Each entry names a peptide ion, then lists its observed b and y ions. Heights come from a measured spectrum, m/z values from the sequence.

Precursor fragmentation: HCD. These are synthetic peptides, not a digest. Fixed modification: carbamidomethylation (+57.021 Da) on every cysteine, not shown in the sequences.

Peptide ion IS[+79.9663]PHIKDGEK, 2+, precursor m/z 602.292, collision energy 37
1) (147.113,74) "y1"
2) (276.155,9) "y2"
3) (281.090,3) "b2"
4) (333.177,90) "y3"
5) (413.725,22) "y7^2+"
6) (448.204,42) "y4"
7) (462.251,40) "y8^2+"
8) (576.299,77) "y5"
9) (689.383,97) "y6"
10) (826.442,100) "y7"
11) (923.495,19) "y8"

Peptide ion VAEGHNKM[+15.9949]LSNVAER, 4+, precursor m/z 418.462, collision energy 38
1) (171.113,18) "b2"
2) (175.119,71) "y1"
3) (300.155,1) "b3"
4) (304.162,31) "y2"
5) (375.199,100) "y3"
6) (442.208,1) "b8^2+"
7) (474.267,40) "y4"
8) (494.236,1) "b5"
9) (588.310,33) "y5"
10) (589.303,8) "y10^2+"
11) (599.288,2) "b11^2+"
12) (608.279,1) "b6"
13) (675.342,30) "y6"
14) (736.374,4) "b7"
15) (788.426,13) "y7"

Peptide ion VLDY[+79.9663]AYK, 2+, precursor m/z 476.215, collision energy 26
1) (147.113,3) "y1"
2) (213.160,18) "b2"
3) (310.176,5) "y2"
4) (328.187,2) "b3"
5) (381.213,4) "y3"
6) (426.681,12) "y6^2+"
7) (624.243,10) "y4"
8) (739.270,100) "y5"
9) (852.354,44) "y6"

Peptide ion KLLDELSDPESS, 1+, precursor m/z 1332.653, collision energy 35
1) (242.186,5) "b2"
2) (355.270,19) "b3"
3) (419.177,28) "y4"
4) (470.297,28) "b4"
5) (534.204,3) "y5"
6) (599.340,24) "b5"
7) (621.236,1) "y6"
8) (712.424,31) "b6"
9) (734.320,1) "y7"
10) (799.456,18) "b7"
11) (863.363,1) "y8"
12) (914.483,100) "b8"
13) (1011.536,1) "b9"
14) (1140.578,6) "b10"
15) (1227.610,3) "b11"

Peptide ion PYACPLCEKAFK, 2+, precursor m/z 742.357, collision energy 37
1) (147.113,17) "y1"
2) (261.123,100) "b2"
3) (294.181,17) "y2"
4) (332.160,58) "b3"
5) (365.218,15) "y3"
6) (492.191,14) "b4"
7) (493.313,17) "y4"
8) (496.765,6) "y8^2+"
9) (589.244,3) "b5"
10) (622.356,9) "y5"
11) (702.328,2) "b6"
12) (782.387,17) "y6"
13) (895.471,7) "y7"
14) (992.523,32) "y8"
15) (1152.554,9) "y9"
16) (1223.591,9) "y10"
17) (1386.654,3) "y11"

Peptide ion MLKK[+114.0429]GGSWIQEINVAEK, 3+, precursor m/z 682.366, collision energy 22
1) (147.113,10) "y1"
2) (245.132,9) "b2"
3) (276.155,5) "y2"
4) (347.193,7) "y3"
5) (446.261,4) "y4"
6) (465.748,14) "y8^2+"
7) (501.763,23) "b8^2+"
8) (522.290,13) "y9^2+"
9) (558.305,53) "b9^2+"
10) (560.304,19) "y5"
11) (622.334,34) "b10^2+"
12) (673.388,36) "y6"
13) (686.856,32) "b11^2+"
14) (687.357,20) "y12^2+"
15) (729.408,5) "b6"
16) (743.398,9) "b12^2+"
17) (800.419,6) "b13^2+"
18) (802.430,53) "y7"
19) (816.440,10) "b7"
20) (836.936,9) "y14^2+"
21) (849.953,7) "b14^2+"
22) (900.984,18) "y15^2+"
23) (930.489,100) "y8"
24) (949.993,5) "b16^2+"
25) (957.526,8) "y16^2+"
26) (1002.519,20) "b8"
27) (1043.573,16) "y9"
28) (1115.603,20) "b9"

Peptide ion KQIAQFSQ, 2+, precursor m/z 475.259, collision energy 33
1) (147.076,100) "y1"
2) (234.108,59) "y2"
3) (257.161,7) "b2"
4) (285.174,5) "b5^2+"
5) (370.245,21) "b3"
6) (381.177,11) "y3"
7) (402.224,4) "b7^2+"
8) (441.282,14) "b4"
9) (509.235,1) "y4"
10) (569.341,31) "b5"
11) (580.273,1) "y5"
12) (716.409,20) "b6"
13) (803.441,10) "b7"
14) (821.415,2) "y7"

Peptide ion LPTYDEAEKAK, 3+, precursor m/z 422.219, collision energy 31
1) (147.113,27) "y1"
2) (211.144,15) "b2"
3) (218.150,27) "y2"
4) (273.666,20) "y5^2+"
5) (312.192,3) "b3"
6) (338.187,7) "y6^2+"
7) (346.245,35) "y3"
8) (395.701,8) "y7^2+"
9) (475.287,37) "y4"
10) (527.756,63) "y9^2+"
11) (546.325,40) "y5"
12) (576.283,100) "y10^2+"
13) (590.282,10) "b5"
14) (675.367,27) "y6"
15) (719.325,5) "b6"
16) (790.394,70) "y7"
17) (953.457,42) "y8"
18) (1054.505,27) "y9"